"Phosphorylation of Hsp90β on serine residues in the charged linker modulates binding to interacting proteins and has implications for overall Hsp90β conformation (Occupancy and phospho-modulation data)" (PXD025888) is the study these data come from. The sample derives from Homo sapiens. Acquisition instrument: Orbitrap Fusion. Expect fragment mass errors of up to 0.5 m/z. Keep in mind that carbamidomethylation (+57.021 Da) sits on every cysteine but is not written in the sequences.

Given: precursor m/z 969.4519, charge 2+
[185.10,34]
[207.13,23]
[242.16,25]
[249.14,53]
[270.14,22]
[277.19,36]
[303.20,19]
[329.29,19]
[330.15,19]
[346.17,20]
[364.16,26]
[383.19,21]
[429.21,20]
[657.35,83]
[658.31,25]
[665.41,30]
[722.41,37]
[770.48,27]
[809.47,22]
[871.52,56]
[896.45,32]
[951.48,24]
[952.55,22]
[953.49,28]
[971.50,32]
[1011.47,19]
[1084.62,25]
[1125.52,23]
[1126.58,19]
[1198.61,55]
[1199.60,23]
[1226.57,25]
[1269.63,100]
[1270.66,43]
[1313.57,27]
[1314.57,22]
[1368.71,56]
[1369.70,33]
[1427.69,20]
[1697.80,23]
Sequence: IYSFNSTNDSSGPANLDK(+8) - 0.99
Modified residues: a heavy SILAC label on K18
Formula: C76[13C]6H124N20[15N]2O32
Monoisotopic mass: 1936.8894 Da
Error: -0.1 ppm
Explained intensity: 42%
Source protein: ATP-dependent RNA helicase DHX29 (DHX29, Q7Z478)
Measured neutral mass: 1936.889 Da
Order not fixed by the main ion series: I1-Y2, P13-N15, D17-K18
Marked peaks: y2 at 270.14; y3 at 383.19; y6 at 665.41; y7 at 722.41; y8 at 809.47; y9 at 896.45; y10 at 1011.47; y11 at 1125.52; y12 at 1226.57; y13 at 1313.57; y13^2 at 657.35; y14 at 1427.69; b2 at 277.19; b3 at 364.16; b3-H2O at 346.17; a2 at 249.14; y11 iso1 at 1126.58; y13 iso1 at 1314.57